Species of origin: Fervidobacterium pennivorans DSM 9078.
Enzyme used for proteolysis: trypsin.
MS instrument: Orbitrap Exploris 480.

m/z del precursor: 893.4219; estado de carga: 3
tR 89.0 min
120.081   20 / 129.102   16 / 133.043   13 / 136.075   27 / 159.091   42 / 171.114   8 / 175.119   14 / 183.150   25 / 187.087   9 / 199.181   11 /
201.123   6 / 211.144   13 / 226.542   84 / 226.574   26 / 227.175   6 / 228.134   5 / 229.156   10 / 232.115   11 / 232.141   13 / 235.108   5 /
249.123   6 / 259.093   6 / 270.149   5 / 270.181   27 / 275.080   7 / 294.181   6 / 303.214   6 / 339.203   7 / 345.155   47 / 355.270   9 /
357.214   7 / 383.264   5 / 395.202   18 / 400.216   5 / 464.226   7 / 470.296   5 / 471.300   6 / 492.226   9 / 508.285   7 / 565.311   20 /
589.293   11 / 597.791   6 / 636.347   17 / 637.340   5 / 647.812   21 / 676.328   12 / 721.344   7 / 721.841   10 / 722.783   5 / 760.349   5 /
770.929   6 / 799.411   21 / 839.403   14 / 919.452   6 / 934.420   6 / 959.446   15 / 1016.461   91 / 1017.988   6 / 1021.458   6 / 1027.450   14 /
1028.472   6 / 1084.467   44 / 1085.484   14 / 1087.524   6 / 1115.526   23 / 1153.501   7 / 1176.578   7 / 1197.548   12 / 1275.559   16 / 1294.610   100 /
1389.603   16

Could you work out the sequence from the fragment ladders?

A neutral mass of 2677.244 Da follows from the precursor at m/z 893.4219 with charge 3+.

y series, C-terminal residue first, counted from water plus a proton (19.018):
y1 175.119: +156.101 = R
y2 232.141: +57.022 = G
y3 395.202: +163.061 = Y
y4 508.285: +113.083 = L/I
y5 565.311: +57.026 = G
y6 636.347: +71.036 = A
y7 799.411: +163.064 = Y
y8 959.446: +160.035 = C(+57.02)
y9 1016.461: +57.015 = G
y10 1115.526: +99.065 = V
y11 1275.559: +160.033 = C(+57.02)
y12 1389.603: +114.044 = N
Last y ion to MH+: 1288.65 = residues left unassigned

b ions read from the N-terminal end; the starting point is a proton (1.007):
b2 171.114: +170.107 = possibly A + V, or G + L/I
b3 270.181: +99.067 = V
b4 383.264: +113.083 = L/I
b5 470.296: +87.032 = S
b? 1176.578: +706.282 = residues left unassigned

From b 1176.578, y 1389.603 and the neutral mass: 113.08 = L/I

These singly charged ions give only part of the sequence: <gap 170.107>VLS<gap 706.282>LNC[Carbamidomethyl]VGC[Carbamidomethyl]YAGLYGR. Any L could be I.

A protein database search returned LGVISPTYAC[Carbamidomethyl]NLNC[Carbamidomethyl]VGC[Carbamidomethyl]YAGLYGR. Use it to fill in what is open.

170.107: LG, 170.106 by calculation
706.282: PTYAC[Carbamidomethyl]N, 706.274 by calculation
Peptide mass: 2677.245 Da (calculated).

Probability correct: 99%
Identified fragments:
* 175.119 = y1
* 232.141 = y2
* 395.202 = y3
* 508.285 = y4
* 565.311 = y5
* 636.347 = y6
* 799.411 = y7
* 400.216 = y7++
* 959.446 = y8
* 1016.461 = y9
* 1115.526 = y10
* 1275.559 = y11
* 1389.603 = y12
* 171.114 = b2
* 270.181 = b3
* 383.264 = b4
* 470.296 = b5
* 1176.578 = b11
* 355.270 = a4
* 357.214 = internal GVIS
* 133.043 = immonium C(cam)
* 136.075 = immonium Y
Probable co-eluting peptide: TGWFPIGGMYSPETSR, 2+, precursor 893.42. Ions: b3 345.155, b4 492.226, y5 589.293, y6 676.328, y9 1027.450, y10 1084.467, y12 1294.610